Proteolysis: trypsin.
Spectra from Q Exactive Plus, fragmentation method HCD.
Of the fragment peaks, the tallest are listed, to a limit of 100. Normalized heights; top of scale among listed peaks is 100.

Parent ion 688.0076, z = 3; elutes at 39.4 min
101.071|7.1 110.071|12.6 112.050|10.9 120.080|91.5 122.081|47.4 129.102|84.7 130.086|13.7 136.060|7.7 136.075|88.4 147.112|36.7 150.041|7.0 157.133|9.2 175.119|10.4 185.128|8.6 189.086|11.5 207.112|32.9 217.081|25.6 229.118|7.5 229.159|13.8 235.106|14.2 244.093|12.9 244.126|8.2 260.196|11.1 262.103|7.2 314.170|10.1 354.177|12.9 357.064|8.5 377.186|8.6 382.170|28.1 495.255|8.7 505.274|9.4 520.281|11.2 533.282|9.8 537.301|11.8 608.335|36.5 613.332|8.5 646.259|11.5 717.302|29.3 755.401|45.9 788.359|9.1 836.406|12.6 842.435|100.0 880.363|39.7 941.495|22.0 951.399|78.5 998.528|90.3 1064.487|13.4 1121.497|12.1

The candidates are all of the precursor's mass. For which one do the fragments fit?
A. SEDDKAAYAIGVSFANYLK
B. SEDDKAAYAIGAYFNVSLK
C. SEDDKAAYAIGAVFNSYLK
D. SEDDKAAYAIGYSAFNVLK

Option A, SEDDKAAYAIGVSFANYLK. Matching b and y ions: 15 for A, 11 for B, 11 for C and 11 for D.

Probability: 0.99
Fragment assignments:
- 147.112: y1+
- 260.196: y2+
- 537.301: y4+
- 608.335: y5+
- 755.401: y6+
- 842.435: y7+
- 941.495: y8+
- 998.528: y9+
- 217.081: b2+
- 646.259: b6+
- 717.302: b7+
- 880.363: b8+
- 951.399: b9+
- 1064.487: b10+
- 1121.497: b11+
- 129.102: y1-H2O+
- 130.086: y1-NH3+
- 520.281: y4-NH3+
- 189.086: a2+
- 157.133: int. AI-CO
- 185.128: int. AI
- 207.112: int. AY-CO
- 235.106: int. AY
- 244.126: int. DK
- 120.080: imm. F
- 136.075: imm. Y